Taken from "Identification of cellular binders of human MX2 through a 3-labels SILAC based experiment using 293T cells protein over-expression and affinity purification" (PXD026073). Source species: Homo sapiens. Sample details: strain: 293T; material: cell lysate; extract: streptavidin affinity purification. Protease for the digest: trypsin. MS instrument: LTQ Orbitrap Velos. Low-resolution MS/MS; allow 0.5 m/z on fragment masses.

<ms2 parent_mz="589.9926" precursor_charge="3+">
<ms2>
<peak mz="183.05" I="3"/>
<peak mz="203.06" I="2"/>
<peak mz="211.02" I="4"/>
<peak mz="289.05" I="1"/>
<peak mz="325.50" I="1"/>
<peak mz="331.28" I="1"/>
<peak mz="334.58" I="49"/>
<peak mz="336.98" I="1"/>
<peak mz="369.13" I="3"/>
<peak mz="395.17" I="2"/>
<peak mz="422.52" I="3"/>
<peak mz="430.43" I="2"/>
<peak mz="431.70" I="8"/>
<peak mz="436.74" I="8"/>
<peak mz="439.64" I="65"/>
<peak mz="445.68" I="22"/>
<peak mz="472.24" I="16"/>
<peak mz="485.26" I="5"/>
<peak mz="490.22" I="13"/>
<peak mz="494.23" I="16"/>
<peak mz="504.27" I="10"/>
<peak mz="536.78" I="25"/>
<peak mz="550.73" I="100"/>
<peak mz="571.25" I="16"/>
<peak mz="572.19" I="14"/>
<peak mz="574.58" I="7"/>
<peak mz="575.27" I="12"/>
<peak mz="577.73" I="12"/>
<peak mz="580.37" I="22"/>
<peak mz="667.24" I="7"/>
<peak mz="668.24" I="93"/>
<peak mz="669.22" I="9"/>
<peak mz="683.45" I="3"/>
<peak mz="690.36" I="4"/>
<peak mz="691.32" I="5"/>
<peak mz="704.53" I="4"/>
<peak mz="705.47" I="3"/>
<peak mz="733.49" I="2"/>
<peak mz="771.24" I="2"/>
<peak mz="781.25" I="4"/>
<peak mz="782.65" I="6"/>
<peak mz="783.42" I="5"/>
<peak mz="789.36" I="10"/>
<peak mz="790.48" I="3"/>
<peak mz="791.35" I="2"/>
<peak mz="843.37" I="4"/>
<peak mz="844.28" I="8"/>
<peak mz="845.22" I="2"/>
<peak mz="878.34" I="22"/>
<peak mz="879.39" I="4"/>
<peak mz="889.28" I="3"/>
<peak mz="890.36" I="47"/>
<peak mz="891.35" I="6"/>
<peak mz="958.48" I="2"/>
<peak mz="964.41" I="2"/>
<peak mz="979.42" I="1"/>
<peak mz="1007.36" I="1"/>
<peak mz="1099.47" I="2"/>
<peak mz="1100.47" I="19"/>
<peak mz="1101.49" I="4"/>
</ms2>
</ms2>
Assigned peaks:
y3 +STR(+6.02) 369.13
y5 +SD 571.25
y6 +P 668.24
y6^2 334.58
y7 +I 781.25
y8 +P 878.34
y8^2 439.64
y9 +T 979.42
y9^2 490.22
b5 575.27
b6 +D 690.36
b7 +V 789.36
b7^2 395.17
b8 +T 890.36
b8^2 445.68
b9^2 +P 494.23
b10 +I 1100.47
b10^2 550.73
b8-H2O^2 436.74
b9-H2O^2 485.26
b13-H2O^2 691.32
y6 iso1 669.22
y8 iso1 879.39
b8 iso1 891.35
b10 iso1 1101.49
First choice: IGR(+6.02)IEDVTPIPSDSTR(+6.02) (firm)
PTMs: a heavy SILAC label on R3 and a heavy SILAC label on R16
Formula: C62[13C]12H126N22O27
Calculated mass: 1766.9565 Da
Mass error: -0.3 ppm
Matched intensity: 74%
Cleavages seen: 8 of 15
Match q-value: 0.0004
Taxon: Homo sapiens